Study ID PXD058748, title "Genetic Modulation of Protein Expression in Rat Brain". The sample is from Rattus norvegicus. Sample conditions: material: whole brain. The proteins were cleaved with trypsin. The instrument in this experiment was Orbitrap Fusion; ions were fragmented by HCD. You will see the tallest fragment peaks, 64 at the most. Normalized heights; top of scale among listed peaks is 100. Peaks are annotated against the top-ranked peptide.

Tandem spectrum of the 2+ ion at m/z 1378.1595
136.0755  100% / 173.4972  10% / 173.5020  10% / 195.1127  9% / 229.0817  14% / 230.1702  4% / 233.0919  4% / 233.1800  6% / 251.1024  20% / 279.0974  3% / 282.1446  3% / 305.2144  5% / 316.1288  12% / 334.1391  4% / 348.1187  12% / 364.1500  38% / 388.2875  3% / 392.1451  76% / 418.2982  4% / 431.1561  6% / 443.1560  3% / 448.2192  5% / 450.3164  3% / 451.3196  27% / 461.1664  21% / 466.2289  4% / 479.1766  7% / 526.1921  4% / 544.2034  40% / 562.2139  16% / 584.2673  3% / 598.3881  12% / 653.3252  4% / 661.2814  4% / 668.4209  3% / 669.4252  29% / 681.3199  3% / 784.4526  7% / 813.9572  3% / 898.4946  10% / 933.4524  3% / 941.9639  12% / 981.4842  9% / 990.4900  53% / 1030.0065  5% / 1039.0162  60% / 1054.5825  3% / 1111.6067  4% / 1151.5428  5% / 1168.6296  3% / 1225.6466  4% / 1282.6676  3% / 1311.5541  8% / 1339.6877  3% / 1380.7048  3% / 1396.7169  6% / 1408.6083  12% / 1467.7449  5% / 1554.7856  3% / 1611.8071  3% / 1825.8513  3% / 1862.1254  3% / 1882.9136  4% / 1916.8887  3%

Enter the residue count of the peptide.
The peptide has 27 residues.

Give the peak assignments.
451.3196 (y1 +K[TMTpro]), 598.3881 (y2 +F), 669.4252 (y3 +A), 784.4526 (y4 +D), 898.4946 (y5 +N), 1054.5825 (y7 +GV), 1111.6067 (y8 +G), 1168.6296 (y9 +G), 1225.6466 (y10 +G), 1282.6676 (y11 +G), 1339.6877 (y12 +G), 1396.7169 (y13 +G), 1467.7449 (y14 +A), 1554.7856 (y15 +S), 1611.8071 (y16 +G), 1882.9136 (y19 +PSS), 941.9639 (y19++), 990.4900 (y20++ +P), 1039.0162 (y21++ +P), 229.0817 (b2 +[Acetyl]-AD), 392.1451 (b3 +Y), 479.1766 (b4 +S), 933.4524 (y19-NH3++), 981.4842 (y20-H2O++), 1030.0065 (y21-H2O++), 461.1664 (b4-H2O), 562.2139 (b5-H2O), 661.2814 (b6-H2O), 364.1500 (a3), 195.1127 (PP internal), 233.0919 (YS-H2O internal), 251.1024 (YS internal), 279.0974 (DY internal), 282.1446 (PPS internal), 334.1391 (DAF internal), 466.2289 (PPPSS internal), 136.0755 (Y immonium), 305.2144 (whole tag)

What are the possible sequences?
[Acetyl]-ADYSTVPPPSSGSAGGGGGGGVNDAFK[TMTpro]
Match confidence: 0.99
Not ruled out: none in contention

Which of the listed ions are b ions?
b2, b3 and b4.

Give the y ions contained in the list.
y1, y2, y3, y4, y5, y7, y8, y9, y10, y11, y12, y13, y14, y15, y16, y19, y20 and y21.

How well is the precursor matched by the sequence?
Taking 1378.1602 as the calculated m/z, the error equals -0.5 ppm.